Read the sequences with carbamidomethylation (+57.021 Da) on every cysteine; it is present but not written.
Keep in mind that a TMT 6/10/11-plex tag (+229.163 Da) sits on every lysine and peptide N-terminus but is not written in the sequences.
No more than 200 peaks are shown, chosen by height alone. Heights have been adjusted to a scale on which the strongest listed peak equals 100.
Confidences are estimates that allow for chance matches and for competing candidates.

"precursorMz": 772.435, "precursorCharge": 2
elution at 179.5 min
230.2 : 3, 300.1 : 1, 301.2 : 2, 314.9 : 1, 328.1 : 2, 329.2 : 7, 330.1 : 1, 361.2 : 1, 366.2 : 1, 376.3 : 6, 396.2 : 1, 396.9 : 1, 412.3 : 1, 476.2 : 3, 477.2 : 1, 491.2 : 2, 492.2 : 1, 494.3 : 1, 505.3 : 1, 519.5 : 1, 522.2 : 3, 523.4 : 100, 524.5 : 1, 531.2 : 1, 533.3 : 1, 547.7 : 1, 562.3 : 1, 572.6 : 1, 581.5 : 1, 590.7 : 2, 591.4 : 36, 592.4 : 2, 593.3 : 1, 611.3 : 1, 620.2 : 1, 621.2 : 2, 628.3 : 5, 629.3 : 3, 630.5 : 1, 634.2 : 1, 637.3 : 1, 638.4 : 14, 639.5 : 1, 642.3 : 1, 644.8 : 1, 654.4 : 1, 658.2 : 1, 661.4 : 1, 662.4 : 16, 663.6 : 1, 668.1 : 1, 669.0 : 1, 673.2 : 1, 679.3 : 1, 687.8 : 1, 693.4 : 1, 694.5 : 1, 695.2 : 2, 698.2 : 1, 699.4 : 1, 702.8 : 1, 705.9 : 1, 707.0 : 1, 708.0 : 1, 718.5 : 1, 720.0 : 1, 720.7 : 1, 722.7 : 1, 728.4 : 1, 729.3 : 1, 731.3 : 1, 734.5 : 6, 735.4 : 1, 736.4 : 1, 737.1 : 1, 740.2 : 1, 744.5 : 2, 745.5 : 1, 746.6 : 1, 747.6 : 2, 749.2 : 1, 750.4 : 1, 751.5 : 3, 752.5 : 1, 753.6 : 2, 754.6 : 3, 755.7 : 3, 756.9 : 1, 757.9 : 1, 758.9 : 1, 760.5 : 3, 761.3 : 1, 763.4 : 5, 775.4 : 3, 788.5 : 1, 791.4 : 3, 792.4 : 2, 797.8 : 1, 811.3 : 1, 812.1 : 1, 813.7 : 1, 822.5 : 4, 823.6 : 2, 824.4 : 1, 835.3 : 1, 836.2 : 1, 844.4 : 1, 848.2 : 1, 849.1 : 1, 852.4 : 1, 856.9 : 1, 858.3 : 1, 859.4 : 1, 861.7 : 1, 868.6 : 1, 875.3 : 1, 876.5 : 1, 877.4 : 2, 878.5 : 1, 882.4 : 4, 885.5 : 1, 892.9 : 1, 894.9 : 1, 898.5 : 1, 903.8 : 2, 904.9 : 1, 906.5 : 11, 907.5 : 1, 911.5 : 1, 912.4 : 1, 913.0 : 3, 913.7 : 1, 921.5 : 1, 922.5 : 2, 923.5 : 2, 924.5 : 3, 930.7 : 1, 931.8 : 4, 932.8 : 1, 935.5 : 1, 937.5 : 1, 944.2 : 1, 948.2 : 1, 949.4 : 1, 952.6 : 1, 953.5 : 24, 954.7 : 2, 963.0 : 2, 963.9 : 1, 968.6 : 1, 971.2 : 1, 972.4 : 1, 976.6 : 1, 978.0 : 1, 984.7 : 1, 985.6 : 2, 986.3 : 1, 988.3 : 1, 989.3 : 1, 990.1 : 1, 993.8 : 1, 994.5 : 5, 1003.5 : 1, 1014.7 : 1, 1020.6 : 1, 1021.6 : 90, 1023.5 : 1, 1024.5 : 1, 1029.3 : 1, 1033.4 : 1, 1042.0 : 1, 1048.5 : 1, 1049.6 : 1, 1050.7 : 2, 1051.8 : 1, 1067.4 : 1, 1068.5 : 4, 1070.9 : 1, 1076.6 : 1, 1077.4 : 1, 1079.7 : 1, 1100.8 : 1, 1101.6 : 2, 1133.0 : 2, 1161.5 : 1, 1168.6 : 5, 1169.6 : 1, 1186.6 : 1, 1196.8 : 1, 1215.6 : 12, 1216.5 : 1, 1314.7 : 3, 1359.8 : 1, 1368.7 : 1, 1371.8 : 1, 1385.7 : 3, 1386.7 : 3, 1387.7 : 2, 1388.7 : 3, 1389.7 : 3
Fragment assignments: 376.3 y1+ +K, 523.4 y2+ +F, 638.4 y3+ +N[Deamidated], 882.4 y5+ +IM, 953.5 y6+ +A, 1068.5 y7+ +D, 1215.6 y8+ +F, 329.2 b1+ +V, 476.2 b2+ +F, 591.4 b3+ +D, 662.4 b4+ +A, 775.4 b5+ +I, 906.5 b6+ +M, 1021.6 b7+ +N[Deamidated], 1168.6 b8+ +F, 751.5 y4-H2O+, 301.2 a1+, 763.4 parent-H2O++, 477.2 b2+ M+1, 524.5 y2+ M+1, 592.4 b3+ M+1, 639.5 y3+ M+1, 663.6 b4+ M+1, 752.5 y4-H2O+ M+1, 907.5 b6+ M+1, 954.7 y6+ M+1, 1169.6 b8+ M+1, 1216.5 y8+ M+1
Suggested sequence: VFDAIMN[Deamidated]FK
Match confidence: 0.99
Calculated monoisotopic mass: 1542.8522 Da
Matched intensity: 67%
Backbone bonds with an ion: 8 of 8
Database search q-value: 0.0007
Protein's organism: Homo sapiens
Precursor neutral mass: 1542.855 Da

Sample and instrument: The origin of the sample is Homo sapiens. Recorded for this sample: run type: fraction series; strain: Jurkat; material: cells; health: T-cell acute lymphoblastic leukemia cell line; time: 4 hours; tmt channels: vehicle (DMSO) x3, ALV1 1 µM, ALV2 1 µM; fraction: 2. Proteins were digested with trypsin. MS/MS on Orbitrap Fusion Lumos, fragmentation by CID. The fragment scans are low resolution (about ±0.5 m/z).